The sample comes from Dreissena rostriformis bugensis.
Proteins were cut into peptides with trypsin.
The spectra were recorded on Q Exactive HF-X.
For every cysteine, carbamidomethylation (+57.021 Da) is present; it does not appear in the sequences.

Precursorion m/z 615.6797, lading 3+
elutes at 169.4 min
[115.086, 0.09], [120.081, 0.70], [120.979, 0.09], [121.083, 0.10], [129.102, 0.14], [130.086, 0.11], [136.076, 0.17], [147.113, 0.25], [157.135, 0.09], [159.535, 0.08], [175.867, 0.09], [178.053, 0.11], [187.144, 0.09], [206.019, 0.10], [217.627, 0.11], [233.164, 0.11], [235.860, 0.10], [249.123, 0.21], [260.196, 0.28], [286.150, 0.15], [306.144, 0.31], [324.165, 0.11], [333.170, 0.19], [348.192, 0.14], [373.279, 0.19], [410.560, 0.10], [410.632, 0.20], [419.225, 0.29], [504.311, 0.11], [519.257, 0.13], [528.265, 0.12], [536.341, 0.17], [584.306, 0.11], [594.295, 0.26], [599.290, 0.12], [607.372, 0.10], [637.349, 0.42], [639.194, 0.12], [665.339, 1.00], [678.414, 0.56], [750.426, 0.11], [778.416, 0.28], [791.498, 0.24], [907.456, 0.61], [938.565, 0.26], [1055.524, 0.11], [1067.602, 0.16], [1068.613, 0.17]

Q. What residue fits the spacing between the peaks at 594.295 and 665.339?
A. That is a gap of 71.044, so it matches alanine (A) (residue mass 71.037).

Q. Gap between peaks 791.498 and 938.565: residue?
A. Observed difference: 147.067. Matching residue: phenylalanine (F). Residue mass: 147.068.

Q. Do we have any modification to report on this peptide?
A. No.

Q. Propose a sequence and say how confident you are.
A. ERPPNAIEFLAAYLLK (confidence 0.99)

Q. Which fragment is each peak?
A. 120.081 imm F | 121.083 imm F iso1 | 129.102 y(1)-H2O | 130.086 y(1)-NH3 | 136.076 imm Y | 147.113 y(1) | 187.144 y(3)²⁺ | 260.196 y(2) | 286.150 b(2) | 306.144 internal-AAY | 324.165 b(6)-H2O²⁺ | 333.170 b(6)²⁺ | 348.192 internal-AYL | 373.279 y(3) | 419.225 internal-LAAY | 519.257 b(9)-NH3²⁺ | 536.341 y(4) | 584.306 b(10)²⁺ | 594.295 b(5) | 607.372 y(5) | 665.339 b(6) | 678.414 y(6) | 750.426 a(7) | 778.416 b(7) | 791.498 y(7) | 907.456 b(8) | 938.565 y(8) | 1067.602 y(9) | 1068.613 y(9) iso1

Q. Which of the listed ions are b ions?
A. b2, b5, b6, b7, b8 and b10.

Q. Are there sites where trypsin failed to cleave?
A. The peptide contains none.

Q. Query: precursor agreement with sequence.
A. m/z (calc) = 615.6805; error = -1.3 ppm.